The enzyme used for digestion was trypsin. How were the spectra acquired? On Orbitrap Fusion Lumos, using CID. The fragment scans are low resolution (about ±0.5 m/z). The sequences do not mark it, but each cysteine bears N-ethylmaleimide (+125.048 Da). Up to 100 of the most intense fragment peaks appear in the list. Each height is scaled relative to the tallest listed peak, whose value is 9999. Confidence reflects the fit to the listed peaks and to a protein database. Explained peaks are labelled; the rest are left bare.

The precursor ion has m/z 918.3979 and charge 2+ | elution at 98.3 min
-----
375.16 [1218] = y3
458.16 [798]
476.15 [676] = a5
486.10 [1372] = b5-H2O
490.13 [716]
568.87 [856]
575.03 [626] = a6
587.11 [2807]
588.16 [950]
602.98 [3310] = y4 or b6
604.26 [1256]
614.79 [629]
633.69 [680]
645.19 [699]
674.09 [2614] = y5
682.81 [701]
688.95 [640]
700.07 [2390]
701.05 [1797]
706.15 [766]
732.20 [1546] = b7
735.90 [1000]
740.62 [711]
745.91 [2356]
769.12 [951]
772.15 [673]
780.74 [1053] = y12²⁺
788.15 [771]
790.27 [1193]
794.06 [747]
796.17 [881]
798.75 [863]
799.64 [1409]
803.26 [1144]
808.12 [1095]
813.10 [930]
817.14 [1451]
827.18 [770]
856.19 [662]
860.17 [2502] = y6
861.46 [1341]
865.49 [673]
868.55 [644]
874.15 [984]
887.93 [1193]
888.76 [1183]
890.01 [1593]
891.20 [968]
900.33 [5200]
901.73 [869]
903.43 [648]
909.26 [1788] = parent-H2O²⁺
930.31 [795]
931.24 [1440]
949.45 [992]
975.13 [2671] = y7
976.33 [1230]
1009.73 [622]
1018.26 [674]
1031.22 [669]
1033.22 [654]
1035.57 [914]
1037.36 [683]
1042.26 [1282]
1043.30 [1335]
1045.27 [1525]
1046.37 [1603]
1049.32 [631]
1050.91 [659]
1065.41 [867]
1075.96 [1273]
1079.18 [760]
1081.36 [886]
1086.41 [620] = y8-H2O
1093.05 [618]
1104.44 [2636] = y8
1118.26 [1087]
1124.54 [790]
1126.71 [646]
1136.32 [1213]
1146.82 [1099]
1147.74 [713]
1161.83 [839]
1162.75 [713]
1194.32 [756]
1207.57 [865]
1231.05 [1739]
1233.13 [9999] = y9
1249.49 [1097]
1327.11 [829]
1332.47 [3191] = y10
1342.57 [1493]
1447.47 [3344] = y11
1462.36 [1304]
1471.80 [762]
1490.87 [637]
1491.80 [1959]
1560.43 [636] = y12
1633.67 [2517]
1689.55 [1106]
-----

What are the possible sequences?
- FGALDVEEDWACEAR | high

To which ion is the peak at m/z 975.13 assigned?
m/z 975.13 represents y7, namely the last 7 residues (DWACEAR), charge 1+.

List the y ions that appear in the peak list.
y3, y5, y6, y7, y8, y9, y10, y11 and y12.